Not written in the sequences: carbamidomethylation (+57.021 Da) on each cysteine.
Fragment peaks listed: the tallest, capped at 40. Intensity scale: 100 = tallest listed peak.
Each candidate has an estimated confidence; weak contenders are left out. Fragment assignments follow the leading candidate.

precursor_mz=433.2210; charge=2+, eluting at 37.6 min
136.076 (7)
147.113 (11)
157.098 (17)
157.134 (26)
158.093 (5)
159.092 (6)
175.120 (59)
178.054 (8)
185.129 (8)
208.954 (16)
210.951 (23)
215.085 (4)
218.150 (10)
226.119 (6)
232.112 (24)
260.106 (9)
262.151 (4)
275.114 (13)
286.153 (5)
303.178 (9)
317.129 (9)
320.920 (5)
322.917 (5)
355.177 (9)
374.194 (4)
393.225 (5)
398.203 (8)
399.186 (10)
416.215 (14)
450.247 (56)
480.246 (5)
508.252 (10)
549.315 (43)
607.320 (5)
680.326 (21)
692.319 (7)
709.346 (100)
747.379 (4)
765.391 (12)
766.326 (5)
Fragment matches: 175.120 y1 +R; 303.178 y2 +Q; 450.247 y3 +F; 549.315 y4 +V; 709.346 y5 +C; 355.177 y5^2+; 157.098 b2 +GV; 317.129 b3 +C; 158.093 y1-NH3; 286.153 y2-NH3; 692.319 y5-NH3; 232.112 int. VC-CO; 260.106 int. VC
Proposed sequence: GVCVFQR
P(correct): 0.99
Modified residues: only the fixed ones
Calculated monoisotopic mass: 864.4276 Da
Precursor error: -0.2 ppm
Explained intensity: 58%
Cleavages seen: 5 of 6
Species: Chlamydomonas reinhardtii
Order taken from the database: G1-V2

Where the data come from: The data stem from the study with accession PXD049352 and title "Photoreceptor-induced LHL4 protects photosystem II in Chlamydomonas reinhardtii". Sampled organism(s): Chlamydomonas reinhardtii. Digestion enzyme: trypsin. Instrument | Orbitrap Exploris 480.